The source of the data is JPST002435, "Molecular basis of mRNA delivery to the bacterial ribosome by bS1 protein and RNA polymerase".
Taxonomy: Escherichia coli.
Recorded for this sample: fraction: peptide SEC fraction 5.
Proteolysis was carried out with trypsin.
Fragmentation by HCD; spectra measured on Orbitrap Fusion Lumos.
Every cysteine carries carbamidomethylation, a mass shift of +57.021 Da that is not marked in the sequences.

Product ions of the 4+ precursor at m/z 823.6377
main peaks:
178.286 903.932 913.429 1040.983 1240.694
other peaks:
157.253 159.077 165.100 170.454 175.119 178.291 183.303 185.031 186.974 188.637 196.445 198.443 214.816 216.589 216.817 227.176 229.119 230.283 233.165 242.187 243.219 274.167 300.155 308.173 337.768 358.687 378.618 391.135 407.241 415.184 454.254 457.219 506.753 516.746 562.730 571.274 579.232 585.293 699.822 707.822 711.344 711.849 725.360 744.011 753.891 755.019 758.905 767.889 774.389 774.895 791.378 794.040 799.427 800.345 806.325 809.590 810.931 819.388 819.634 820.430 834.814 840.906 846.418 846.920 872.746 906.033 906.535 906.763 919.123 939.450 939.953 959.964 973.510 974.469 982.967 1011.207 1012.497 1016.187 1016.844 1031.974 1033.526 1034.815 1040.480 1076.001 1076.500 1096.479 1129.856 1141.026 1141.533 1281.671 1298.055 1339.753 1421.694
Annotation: 175.119 -> y1 +R; 454.254 -> y4 +AAH; 585.293 -> y5 +M; 799.427 -> y7 +TL; 774.389 -> y13^2; 846.418 -> y15^2 +GS; 903.932 -> y16^2 +D; 939.450 -> y17^2 +A; 982.967 -> y18^2 +S; 1040.480 -> y19^2 +D; 1076.001 -> y20^2 +A; 300.155 -> b3 +IAD; 800.345 -> b8; 913.429 -> b9 +I; 1012.497 -> b10 +V; 1141.533 -> b11 +E; 1031.974 -> y19-17^2; 819.388 -> parent-17^4; 415.184 -> VEAD internal; 774.895 -> y13^2 M+1; 819.634 -> parent-17^4 M+1; 939.953 -> y17^2 M+1; 1040.983 -> y19^2 M+1; 1076.500 -> y20^2 M+1
Peptide candidates:
  IADQGEEGIVEADSADGSFMDELLTLMAAHR | 98%
Modifications: none
Matched intensity: 32%
Bond coverage: 15 of 30
Protein: Catalase HPII (katE, P21179)
Position in protein: 710-740
Species: Escherichia coli
Order not fixed by the main ion series: I1-D3, Q4-G8, G17-S18, F19-L24, T25-L26, A28-H30